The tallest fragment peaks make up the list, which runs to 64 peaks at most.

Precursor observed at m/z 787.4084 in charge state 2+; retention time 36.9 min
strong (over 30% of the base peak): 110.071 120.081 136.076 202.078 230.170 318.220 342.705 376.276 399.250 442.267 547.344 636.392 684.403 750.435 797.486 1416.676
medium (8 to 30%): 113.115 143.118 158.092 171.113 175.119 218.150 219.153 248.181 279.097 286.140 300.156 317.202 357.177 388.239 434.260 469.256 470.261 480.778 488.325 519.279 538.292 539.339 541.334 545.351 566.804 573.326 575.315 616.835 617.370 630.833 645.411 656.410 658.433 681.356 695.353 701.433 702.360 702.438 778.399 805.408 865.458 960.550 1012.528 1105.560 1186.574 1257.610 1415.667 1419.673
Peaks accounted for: 376.276 [y1+]; 539.339 [y2+]; 636.392 [y3+]; 750.435 [y4+]; 865.458 [y5+]; 1012.528 [y6+]; 279.097 [b2+]; 778.399 [precursor-H2O++]; 286.140 [internal DLG]; 120.081 [F immonium]; 136.076 [Y immonium]; 230.170 [intact tag]
Putative peptide: YDLGLFDNPYK[TMT6plex], 99%
Modifications: a TMT 6/10/11-plex tag on K11 | Calculated monoisotopic mass: 1572.8027 Da | Matched intensity: 31% | Bond coverage: 7 of 10 | Protein: Periplasmic beta-glucosidase (bglX, A0AAD0YUJ7)

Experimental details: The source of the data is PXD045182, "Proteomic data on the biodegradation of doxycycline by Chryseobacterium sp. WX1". Derived from Chryseobacterium sp. P567. Recorded for this sample: strain: WX1; material: cells; time: 24 h; medium: doxycycline degradation medium. Peptides were generated by digestion with trypsin. Spectra were acquired by HCD fragmentation; the instrument was Orbitrap Exploris 480.